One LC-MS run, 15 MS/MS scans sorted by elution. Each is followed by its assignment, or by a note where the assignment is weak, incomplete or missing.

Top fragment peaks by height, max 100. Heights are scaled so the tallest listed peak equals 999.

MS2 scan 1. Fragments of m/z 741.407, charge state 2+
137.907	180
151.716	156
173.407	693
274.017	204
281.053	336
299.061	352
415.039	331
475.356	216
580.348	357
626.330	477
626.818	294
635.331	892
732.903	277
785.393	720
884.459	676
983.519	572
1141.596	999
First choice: VIQGTVVSAEHVSR [high, 90%]
Modified residues: none; Formula: C63H108N20O21; Matched intensity: 64%
Ions assigned: b6-18 (580.348), y12-18^2 (626.330), y12-17^2 (626.818), y12^2 (635.331), y7 (785.393), y8 (884.459), y9 (983.519), y11 (1141.596)

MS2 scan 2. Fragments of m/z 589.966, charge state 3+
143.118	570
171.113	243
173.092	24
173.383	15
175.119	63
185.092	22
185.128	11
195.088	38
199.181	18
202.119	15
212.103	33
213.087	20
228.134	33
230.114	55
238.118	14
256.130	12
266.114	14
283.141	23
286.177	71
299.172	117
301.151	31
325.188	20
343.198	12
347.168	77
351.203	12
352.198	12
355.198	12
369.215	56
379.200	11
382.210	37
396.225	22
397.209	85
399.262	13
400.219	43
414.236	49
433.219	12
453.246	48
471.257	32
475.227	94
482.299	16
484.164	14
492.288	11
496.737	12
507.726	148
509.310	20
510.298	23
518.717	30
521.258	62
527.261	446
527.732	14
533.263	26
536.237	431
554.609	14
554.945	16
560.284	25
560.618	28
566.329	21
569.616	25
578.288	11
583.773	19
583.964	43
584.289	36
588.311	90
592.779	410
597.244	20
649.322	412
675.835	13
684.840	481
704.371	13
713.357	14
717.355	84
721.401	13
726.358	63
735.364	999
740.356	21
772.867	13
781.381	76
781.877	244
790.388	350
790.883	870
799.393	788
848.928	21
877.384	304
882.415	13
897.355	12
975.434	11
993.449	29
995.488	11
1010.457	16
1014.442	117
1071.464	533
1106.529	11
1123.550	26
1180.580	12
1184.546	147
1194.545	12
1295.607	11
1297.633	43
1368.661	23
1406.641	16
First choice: AVQTALIGHC(cam)ELQGN(deam)R [high, 95%]
Modified residues: carbamidomethylation on C10 and deamidation on N15; Formula: C73H122N24O25S; Matched intensity: 83%
Ions assigned: a2 (143.118), b2 (171.113), internal-TA (173.092), y1 (175.119), internal-AL (185.128), internal-GH (195.088), internal-QT-28 (202.119), internal-QT-18 (212.103), internal-VQ (228.134), internal-QT (230.114), y4^2 (238.118), internal-QTA-18 (283.141), internal-TAL (286.177), b3 (299.172), internal-QTA (301.151), y3 (347.168), b4-18 (382.210), internal-TALI (399.262), b4 (400.219), internal-QTAL (414.236), b5-18 (453.246), b5 (471.257), y4 (475.227), internal-GHC(cam)E (484.164), y8^2 (507.726), y14^3 (533.263), y9^2 (536.237), b6-18 (566.329), y10-18^2 (583.773), parent-18^3 (583.964), parent-17^3 (584.289), y5 (588.311), y10^2 (592.779), y11^2 (649.322), y12-18^2 (675.835), y12^2 (684.840), y6 (717.355), y13-18^2 (726.358), y13^2 (735.364), y14-18^2 (790.388), y14-17^2 (790.883), y14^2 (799.393), y15^2 (848.928), y7 (877.384), y8 (1014.442), y9 (1071.464), b11 (1180.580), y10 (1184.546), y11 (1297.633), y12 (1368.661)

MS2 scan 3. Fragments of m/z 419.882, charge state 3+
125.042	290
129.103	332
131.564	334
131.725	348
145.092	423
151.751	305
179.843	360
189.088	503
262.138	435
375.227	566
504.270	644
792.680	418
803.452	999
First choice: DTTHLSVELN(deam)K [high, 90%]
Modified residues: deamidation on N10; Formula: C53H88N14O21; Matched intensity: 58%
Ions assigned: y1-18 (129.103), a2 (189.088), y2 (262.138), y3 (375.227), y4 (504.270), y7 (803.452)

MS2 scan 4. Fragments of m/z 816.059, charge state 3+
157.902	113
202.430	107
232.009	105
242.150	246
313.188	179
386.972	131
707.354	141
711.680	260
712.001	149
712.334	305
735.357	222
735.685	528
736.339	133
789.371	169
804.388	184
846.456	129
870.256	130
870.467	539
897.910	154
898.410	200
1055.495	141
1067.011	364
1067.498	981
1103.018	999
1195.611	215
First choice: IQAPIQ(deam)GHYAEHDDPSSPEVVR [low, 55%] / another sequence or form [low, 45%]
Ions assigned: b2 (242.150), b3 (313.188), y19^3 (712.001), y19^3 13C (712.334), y20^3 (735.685), b8 (846.456), y8 (870.467), y16^2 (897.910), y16^2 13C (898.410), y19^2 (1067.498), y20^2 (1103.018)

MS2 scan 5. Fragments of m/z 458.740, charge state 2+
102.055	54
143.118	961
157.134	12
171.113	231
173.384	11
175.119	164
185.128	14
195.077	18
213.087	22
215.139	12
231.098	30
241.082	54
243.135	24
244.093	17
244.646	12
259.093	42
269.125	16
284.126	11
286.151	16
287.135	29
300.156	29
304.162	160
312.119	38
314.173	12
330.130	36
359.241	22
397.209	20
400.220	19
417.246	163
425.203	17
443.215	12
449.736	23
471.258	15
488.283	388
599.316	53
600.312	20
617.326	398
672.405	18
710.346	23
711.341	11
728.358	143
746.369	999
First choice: GIQ(deam)EALER [very high, 99%]
Modified residues: deamidation on Q3; Formula: C38H65N11O15; Matched intensity: 95%
Ions assigned: E immonium (102.055), a2 (143.118), internal-AL-28 (157.134), b2 (171.113), y1 (175.119), internal-AL (185.128), internal-IQ(deam)-28 (215.139), internal-Q(deam)E-28 (231.098), internal-Q(deam)E-18 (241.082), internal-IQ(deam) (243.135), y4^2 (244.646), internal-Q(deam)E (259.093), y2-18 (286.151), y2-17 (287.135), b3 (300.156), y2 (304.162), internal-Q(deam)EA-18 (312.119), internal-EAL (314.173), internal-Q(deam)EA (330.130), y3-17 (400.220), y3 (417.246), internal-IQ(deam)EA (443.215), parent-18^2 (449.736), y4-17 (471.258), y4 (488.283), y5-18 (599.316), y5 (617.326), y6-18 (728.358), y6 (746.369)

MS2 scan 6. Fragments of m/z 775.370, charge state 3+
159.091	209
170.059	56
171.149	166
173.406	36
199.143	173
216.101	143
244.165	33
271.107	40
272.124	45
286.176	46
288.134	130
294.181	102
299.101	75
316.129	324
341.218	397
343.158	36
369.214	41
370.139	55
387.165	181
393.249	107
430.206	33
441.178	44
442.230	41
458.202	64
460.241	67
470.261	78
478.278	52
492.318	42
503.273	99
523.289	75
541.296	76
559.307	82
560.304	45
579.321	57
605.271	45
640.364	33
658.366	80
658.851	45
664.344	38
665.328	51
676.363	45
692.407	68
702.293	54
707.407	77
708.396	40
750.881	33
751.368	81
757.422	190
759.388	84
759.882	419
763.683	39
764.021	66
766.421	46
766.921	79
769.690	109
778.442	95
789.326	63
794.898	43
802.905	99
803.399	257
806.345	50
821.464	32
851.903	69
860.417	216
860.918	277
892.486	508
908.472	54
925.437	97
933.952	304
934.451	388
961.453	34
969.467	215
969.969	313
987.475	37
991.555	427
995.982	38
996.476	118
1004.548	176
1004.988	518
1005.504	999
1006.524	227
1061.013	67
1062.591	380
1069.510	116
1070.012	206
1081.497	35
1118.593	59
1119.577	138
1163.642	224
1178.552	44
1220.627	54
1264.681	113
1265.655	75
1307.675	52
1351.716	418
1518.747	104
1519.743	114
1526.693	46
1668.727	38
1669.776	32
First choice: WEAAFNSPNSTNPSQ(deam)LTHPPK [moderate, 70%] / WEAAFNSPNSTN(deam)PSQLTHPPK [very low, 25%]
Positional isomers that this scan does not fully resolve.
Ions assigned (first sequence): W immonium (159.091), y2 (244.165), internal-EAA (272.124), a2 (288.134), b2 (316.129), y3 (341.218), b3 (387.165), a4 (430.206), b4 (458.202), y4 (478.278), y9^2 (503.273), y5 (579.321), b5 (605.271), internal-PSQ(deam)LTH (665.328), y6 (692.407), b6-17 (702.293), y14-18^2 (750.881), y14-17^2 (751.368), y14^2 (759.882), parent-17^3 (769.690), b7-17 (789.326), y15^2 (803.399), b7 (806.345), y16-17^2 (851.903), y16^2 (860.417), y16^2 13C (860.918), y8 (908.472), y17-17^2 (925.437), y17^2 (933.952), y17^2 13C (934.451), y18^2 (969.467), y18^2 13C (969.969), y19-18^2 (995.982), y19-17^2 (996.476), y19^2 (1004.988), y20^2 (1069.510), y20^2 13C (1070.012), y10 (1119.577), y11 (1220.627), y14 (1518.747), y14 13C (1519.743)

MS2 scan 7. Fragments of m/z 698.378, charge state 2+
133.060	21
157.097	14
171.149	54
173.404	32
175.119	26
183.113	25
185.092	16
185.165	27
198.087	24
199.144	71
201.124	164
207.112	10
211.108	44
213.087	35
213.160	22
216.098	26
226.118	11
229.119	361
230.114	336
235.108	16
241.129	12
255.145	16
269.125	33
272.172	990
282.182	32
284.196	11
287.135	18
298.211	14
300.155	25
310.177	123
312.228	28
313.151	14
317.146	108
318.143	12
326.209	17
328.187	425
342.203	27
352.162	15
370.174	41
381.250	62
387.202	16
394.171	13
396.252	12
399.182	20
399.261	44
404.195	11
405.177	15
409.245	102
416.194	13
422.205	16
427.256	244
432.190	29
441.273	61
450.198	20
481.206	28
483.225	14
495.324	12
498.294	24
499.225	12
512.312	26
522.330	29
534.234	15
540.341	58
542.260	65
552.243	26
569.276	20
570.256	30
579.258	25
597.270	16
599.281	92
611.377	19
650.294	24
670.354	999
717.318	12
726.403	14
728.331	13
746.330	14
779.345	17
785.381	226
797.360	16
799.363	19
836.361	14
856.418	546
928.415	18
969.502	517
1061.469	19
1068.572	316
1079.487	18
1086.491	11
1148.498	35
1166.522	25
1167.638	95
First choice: EVVVIADPSVDPR [very high, 99%]
Modified residues: none; Formula: C61H102N16O21; Matched intensity: 77%
Ions assigned: internal-PS-28 (157.097), internal-VV-28 (171.149), y1 (175.119), internal-PS (185.092), internal-VI-28 (185.165), internal-VV (199.144), a2 (201.124), b2-18 (211.108), internal-DP (213.087), internal-VI (213.160), b2 (229.119), y2-17 (255.145), y2 (272.172), internal-VIA (284.196), internal-VVV (298.211), internal-IAD (300.155), b3-18 (310.177), internal-VVI (312.228), b3 (328.187), y3-17 (370.174), y3 (387.202), a4 (399.261), b4-18 (409.245), b4 (427.256), b5-18 (522.330), b5 (540.341), b6 (611.377), y6 (670.354), b7 (726.403), y7 (785.381), y8 (856.418), y9 (969.502), y10 (1068.572), y11 (1167.638)

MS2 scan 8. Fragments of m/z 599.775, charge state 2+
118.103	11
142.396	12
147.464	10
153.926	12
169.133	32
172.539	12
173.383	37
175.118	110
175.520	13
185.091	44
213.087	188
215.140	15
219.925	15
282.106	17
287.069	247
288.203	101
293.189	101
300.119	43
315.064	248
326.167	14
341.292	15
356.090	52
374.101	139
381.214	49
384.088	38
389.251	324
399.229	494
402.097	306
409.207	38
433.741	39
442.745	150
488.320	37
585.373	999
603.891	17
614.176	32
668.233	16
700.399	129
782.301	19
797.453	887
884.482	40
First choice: C(triox)YSPDPVTIR [high, 85%] / another sequence or form [very low, 15%]
Modified residues: trioxidation on C1; Formula: C50H79N13O19S; Matched intensity: 93%
Ions assigned: y1 (175.118), internal-SP (185.091), internal-PD (213.087), internal-TI (215.140), internal-SPD-18 (282.106), a2 (287.069), y2 (288.203), y5^2 (293.189), internal-SPD (300.119), b2 (315.064), a3 (374.101), b3-18 (384.088), y3 (389.251), y7^2 (399.229), b3 (402.097), internal-PDPV (409.207), y8-18^2 (433.741), y8^2 (442.745), y4 (488.320), y5 (585.373), b5 (614.176), y6 (700.399), y7 (797.453), y8 (884.482)

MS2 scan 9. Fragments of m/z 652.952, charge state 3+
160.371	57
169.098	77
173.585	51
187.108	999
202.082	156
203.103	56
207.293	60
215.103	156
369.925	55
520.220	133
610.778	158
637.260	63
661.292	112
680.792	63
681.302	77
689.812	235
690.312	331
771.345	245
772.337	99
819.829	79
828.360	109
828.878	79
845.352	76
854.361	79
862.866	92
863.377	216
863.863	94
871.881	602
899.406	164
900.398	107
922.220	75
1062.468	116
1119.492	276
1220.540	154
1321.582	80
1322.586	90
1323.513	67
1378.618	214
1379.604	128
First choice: DVSNYGTTGYYW(diox)HYAK [moderate, 80%] / another sequence or form [very low, 20%]
Ions assigned: a2 (187.108), internal-SN (202.082), internal-TT (203.103), b2 (215.103), y9^2 (610.778), y10^2 (661.292), y11-18^2 (680.792), y11-17^2 (681.302), y11^2 (689.812), y11^2 13C (690.312), y12^2 (771.345), y13^2 (828.360), y14-18^2 (862.866), y14-17^2 (863.377), y14^2 (871.881), y6 (899.406), y7 (1062.468), y8 (1119.492), y9 (1220.540), y10 (1321.582), y10 13C (1322.586), y11 (1378.618)

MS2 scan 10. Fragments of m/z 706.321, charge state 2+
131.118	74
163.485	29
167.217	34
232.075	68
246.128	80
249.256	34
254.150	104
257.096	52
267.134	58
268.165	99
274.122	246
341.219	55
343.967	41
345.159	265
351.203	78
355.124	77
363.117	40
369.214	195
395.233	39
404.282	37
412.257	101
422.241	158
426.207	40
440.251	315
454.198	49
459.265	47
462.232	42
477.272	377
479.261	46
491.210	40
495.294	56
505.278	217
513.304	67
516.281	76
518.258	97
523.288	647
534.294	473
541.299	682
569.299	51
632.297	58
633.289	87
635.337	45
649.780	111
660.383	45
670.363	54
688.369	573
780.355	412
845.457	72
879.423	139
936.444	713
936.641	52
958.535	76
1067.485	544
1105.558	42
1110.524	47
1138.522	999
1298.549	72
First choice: IC(cam)AMGVFDDVER [very high, 99%]
Modified residues: carbamidomethylation on C2; Formula: C59H94N16O20S2; Matched intensity: 42%
Ions assigned: internal-C(cam)A (232.075), a2 (246.128), b2 (274.122), b3 (345.159), internal-C(cam)AM (363.117), y4 (518.258), b6 (632.297), y5 (633.289), y11^2 (649.780), y6 (780.355), y7 (879.423), y8 (936.444), y9 (1067.485), y10 (1138.522), y11 (1298.549)

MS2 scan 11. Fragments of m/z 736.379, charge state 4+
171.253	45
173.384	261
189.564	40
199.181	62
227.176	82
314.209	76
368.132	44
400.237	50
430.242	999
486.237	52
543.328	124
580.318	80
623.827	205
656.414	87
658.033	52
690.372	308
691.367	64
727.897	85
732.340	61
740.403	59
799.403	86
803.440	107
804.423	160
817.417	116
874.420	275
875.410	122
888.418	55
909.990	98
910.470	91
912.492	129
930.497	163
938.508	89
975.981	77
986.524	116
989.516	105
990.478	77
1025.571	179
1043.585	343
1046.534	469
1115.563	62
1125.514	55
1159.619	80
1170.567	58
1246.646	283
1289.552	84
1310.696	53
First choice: NTYSHTGLPPGPIGAVDSAGLMGVLHPQR [low, 60%] / another sequence or form [low, 40%]
Ions assigned: y3 (400.237), b9^2 (486.237), y20^3 (658.033), y21^3 (690.372), y14^2 (740.403), y16^2 (804.423), b8 (874.420), y20^2 (986.524), b11 (1125.514)

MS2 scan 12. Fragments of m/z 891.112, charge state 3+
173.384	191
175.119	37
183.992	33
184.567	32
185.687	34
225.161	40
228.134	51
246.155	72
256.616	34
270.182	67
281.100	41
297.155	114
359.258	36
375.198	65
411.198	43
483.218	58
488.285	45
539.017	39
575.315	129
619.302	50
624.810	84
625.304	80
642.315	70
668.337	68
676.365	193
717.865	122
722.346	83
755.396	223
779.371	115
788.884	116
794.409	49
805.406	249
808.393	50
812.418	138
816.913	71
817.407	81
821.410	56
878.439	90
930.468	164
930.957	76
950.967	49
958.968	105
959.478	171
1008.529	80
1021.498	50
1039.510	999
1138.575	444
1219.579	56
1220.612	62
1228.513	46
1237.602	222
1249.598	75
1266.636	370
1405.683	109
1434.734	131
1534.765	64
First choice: GLVQQ(deam)DLGPVDNPAQVFSETSLEAR [low, 55%] / GLVQ(deam)QDLGPVDNPAQVFSETSLEAR [low, 45%]
Positional isomers that this scan does not fully resolve.
Ions assigned (first sequence): y1 (175.119), internal-VQ (228.134), y2 (246.155), b3 (270.182), internal-PAQ (297.155), y3 (375.198), internal-NPAQ (411.198), y4 (488.285), y5 (575.315), y11-18^2 (624.810), y11-17^2 (625.304), b6 (642.315), y6 (676.365), y13^2 (717.865), b7 (755.396), b8-18 (794.409), y7 (805.406), b8 (812.418), y17^2 (930.468), y18^2 (958.968), y18^2 13C (959.478), b10 (1008.529), y9-18 (1021.498), y9 (1039.510), y10 (1138.575), b12-18 (1219.579), b12 (1237.602), y11-17 (1249.598), y11 (1266.636), b14 (1405.683), y13 (1434.734)

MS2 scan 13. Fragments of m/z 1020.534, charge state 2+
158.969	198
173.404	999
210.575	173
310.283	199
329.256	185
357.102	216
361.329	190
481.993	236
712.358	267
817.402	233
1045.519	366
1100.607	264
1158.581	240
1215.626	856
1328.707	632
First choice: IGEAGGNILGIDLVEVEGER [high, 90%]
Modified residues: none; Formula: C87H146N24O32; Matched intensity: 49%
Ions assigned: b8 (712.358), y7 (817.402), y9 (1045.519), y10 (1158.581), y11 (1215.626), y12 (1328.707)

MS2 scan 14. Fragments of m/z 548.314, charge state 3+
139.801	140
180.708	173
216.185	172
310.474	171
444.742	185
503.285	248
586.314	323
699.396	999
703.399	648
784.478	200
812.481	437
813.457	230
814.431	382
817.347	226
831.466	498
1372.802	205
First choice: RAGPFGLLQSLADGIK [high, 90%]
Modified residues: none; Formula: C74H123N21O21; Matched intensity: 72%
Ions assigned: y5 (503.285), b6 (586.314), b7 (699.396), y7 (703.399), b8 (812.481), y8-18 (813.457), y8-17 (814.431), y8 (831.466)

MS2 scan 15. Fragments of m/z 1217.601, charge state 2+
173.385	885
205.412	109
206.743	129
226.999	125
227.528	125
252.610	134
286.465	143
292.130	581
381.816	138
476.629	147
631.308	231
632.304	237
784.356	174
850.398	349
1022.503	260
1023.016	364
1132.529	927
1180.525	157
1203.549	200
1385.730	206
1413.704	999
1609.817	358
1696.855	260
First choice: GYAVPSYSPVPLAPANPFADAN(deam)SK [moderate, 70%] / another sequence or form [very low, 30%]
Ions assigned: b3 (292.130), internal-PSYSPV (631.308), y8 (850.398), y20^2 (1022.503), y11 (1132.529), y14 (1413.704), y16 (1609.817), y17 (1696.855)

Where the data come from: Species sampled: Ferrimicrobium acidiphilum DSM 19497. Sample conditions: strain: DSM 19497; material: cells. Digestion: trypsin. Spectra were acquired by HCD fragmentation; the instrument was Orbitrap Fusion.